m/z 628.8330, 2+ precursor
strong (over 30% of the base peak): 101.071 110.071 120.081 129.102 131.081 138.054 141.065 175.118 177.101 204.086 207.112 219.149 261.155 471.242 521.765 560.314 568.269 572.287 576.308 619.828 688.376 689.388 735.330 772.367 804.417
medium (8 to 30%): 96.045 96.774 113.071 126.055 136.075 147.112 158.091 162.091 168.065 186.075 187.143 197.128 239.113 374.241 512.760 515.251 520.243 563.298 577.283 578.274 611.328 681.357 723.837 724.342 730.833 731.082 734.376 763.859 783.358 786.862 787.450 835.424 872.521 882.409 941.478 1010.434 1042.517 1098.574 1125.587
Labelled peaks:
* 175.118 = y(1)+
* 576.308 = y(6)+
* 689.388 = y(7)+
* 804.417 = y(8)+
* 941.478 = y(9)+
* 471.242 = y(9)++
* 1042.517 = y(10)+
* 521.765 = y(10)++
* 572.287 = y(11)++
* 568.269 = b(5)+
* 681.357 = b(6)+
* 158.091 = y(1)-NH3+
* 512.760 = y(10)-H2O++
* 197.128 = b(2)-H2O+
* 187.143 = a(2)+
* 619.828 = precursor-H2O++
* 110.071 = imm(H)
Candidates:
1. LTTHDLGGLSSR: confident
Mods: none | Theoretical neutral mass: 1255.6521 Da | Mass error: -0.5 ppm | Explained intensity: 35% | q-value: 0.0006

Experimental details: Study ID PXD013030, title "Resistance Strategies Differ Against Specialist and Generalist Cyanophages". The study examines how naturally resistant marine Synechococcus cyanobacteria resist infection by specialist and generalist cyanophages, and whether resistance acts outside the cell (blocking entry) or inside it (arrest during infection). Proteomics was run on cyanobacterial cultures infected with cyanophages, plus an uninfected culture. Sample conditions: organism: Synechococcus; treatment: cyanophage infection. Enzyme used for proteolysis: trypsin. MS2 spectra: HCD, acquired on Q Exactive.